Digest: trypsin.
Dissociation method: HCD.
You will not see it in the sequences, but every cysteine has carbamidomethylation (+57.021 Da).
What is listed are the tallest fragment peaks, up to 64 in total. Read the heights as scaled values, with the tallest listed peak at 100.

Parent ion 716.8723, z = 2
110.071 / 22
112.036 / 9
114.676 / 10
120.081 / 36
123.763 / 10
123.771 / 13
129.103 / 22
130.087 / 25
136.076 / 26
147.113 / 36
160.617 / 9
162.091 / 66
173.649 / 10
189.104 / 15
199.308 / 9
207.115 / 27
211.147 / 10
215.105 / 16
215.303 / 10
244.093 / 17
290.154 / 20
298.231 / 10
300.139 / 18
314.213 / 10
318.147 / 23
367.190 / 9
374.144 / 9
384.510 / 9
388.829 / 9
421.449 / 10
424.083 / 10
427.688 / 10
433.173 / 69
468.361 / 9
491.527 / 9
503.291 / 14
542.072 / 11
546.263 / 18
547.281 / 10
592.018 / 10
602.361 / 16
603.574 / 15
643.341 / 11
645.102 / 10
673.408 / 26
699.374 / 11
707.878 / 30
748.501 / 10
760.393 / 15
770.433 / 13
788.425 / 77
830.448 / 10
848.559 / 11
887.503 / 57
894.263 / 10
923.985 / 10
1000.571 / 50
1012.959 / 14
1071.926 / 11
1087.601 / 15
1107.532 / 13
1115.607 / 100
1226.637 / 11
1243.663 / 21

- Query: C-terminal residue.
  Lysine, symbol K.

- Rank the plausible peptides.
  1. (+42.01)-FQDLVDAVRAEK - very strong, 99%

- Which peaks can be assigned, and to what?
  1115.607 [y10] | 788.425 [y7] | 433.173 [b3] | 162.091 [a1] | 887.503 [y8] | 1000.571 [y9] | 120.081 [immonium F] | 147.113 [y1] | 707.878 [p-H2O++] | 673.408 [y6] | 130.087 [y1-NH3] | 318.147 [b2] | 129.103 [y1-H2O] | 1243.663 [y11] | 290.154 [a2] | 546.263 [b4] | 300.139 [b2-H2O] | 244.093 [int(QD)] | 602.361 [y5] | 215.105 [int(VD)] | 503.291 [y4] | 1226.637 [y11-NH3]

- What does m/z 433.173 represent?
  The peak at m/z 433.173 is the ion b3, which here means the first 3 residues (FQD), charge 1+.

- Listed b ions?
  b2, b3 and b4.

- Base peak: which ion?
  m/z 1115.607 = y10; the last 10 residues (DLVDAVRAEK), charge 1+.

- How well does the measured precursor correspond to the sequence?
  A theoretical m/z of 716.8752 puts the error at -4.0 ppm.